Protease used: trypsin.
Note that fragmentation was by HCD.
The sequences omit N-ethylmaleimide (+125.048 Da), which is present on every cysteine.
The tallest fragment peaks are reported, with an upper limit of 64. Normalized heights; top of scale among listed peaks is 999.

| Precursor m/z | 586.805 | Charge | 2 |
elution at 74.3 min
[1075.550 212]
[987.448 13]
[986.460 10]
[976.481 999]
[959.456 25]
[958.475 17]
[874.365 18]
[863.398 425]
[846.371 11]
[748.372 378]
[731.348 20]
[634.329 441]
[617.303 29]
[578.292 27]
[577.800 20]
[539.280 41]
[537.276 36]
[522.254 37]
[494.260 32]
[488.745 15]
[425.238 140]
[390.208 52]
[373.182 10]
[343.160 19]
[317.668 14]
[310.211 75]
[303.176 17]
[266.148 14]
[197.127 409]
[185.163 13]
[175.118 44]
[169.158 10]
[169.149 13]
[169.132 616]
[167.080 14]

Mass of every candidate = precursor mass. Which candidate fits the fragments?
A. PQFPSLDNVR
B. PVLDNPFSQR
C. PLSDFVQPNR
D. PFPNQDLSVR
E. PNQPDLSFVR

Option B. The number of matched b and y ions is 3 for A, 15 for B, 2 for C, 2 for D and 2 for E.

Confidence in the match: near certain
Identified fragments: 169.13 [a2], 175.12 [y1], 197.13 [b2], 303.18 [y2], 310.21 [b3], 317.67 [y5++], 343.16 [internal LDN], 373.18 [y3-NH3], 390.21 [y3], 425.24 [b4], 488.75 [y8++], 522.25 [b5-NH3], 537.28 [y4], 539.28 [b5], 577.80 [precursor-H2O++], 578.29 [precursor-NH3++], 617.30 [y5-NH3], 634.33 [y5], 731.35 [y6-NH3], 748.37 [y6], 846.37 [y7-NH3], 863.40 [y7], 958.48 [y8-H2O], 959.46 [y8-NH3], 976.48 [y8], 1075.55 [y9]